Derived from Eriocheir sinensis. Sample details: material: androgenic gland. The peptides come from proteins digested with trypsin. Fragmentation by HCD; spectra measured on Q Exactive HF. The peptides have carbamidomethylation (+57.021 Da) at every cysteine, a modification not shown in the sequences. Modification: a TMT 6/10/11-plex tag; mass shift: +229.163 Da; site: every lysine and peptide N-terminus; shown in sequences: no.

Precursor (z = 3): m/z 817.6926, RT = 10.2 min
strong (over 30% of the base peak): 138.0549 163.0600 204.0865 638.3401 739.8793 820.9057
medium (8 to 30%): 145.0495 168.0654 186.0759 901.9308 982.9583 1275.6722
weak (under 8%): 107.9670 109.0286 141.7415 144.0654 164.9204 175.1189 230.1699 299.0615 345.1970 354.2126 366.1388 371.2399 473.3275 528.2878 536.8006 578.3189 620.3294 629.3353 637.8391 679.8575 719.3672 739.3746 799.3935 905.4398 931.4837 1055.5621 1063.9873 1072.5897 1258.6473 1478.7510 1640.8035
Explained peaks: 175.1189: y(1), 371.2399: y(3), 345.1970: b(1), 354.2126: y(3)-NH3, 138.0549: HexNAc fragment, 144.0654: HexNAc fragment, 168.0654: HexNAc-2H2O, 186.0759: HexNAc-H2O, 204.0865: HexNAc, 366.1388: HexHexNAc, 536.8006: Y0 2+, 638.3401: Y1 2+, 739.8793: Y2 2+, 820.9057: Y3 2+, 901.9308: Y4 2+, 982.9583: Y5 2+, 1072.5897: Y0, 1275.6722: Y1, 1478.7510: Y2, 1640.8035: Y3, 230.1699: whole tag
Peptide call: DN[Glycan:HexNAc2Hex6]ATAPVR (prob. 90%)
Modified residues: an N-glycan of composition HexNAc2Hex6 on N2
Molecular formula: C94[13C]4H164N15[15N]O55
Monoisotopic mass: 2450.0633 Da
Bonds covered: 3 of 7
Precursor neutral mass: 2450.056 Da
Order not shown by the fragments: N2-A5, P6-V7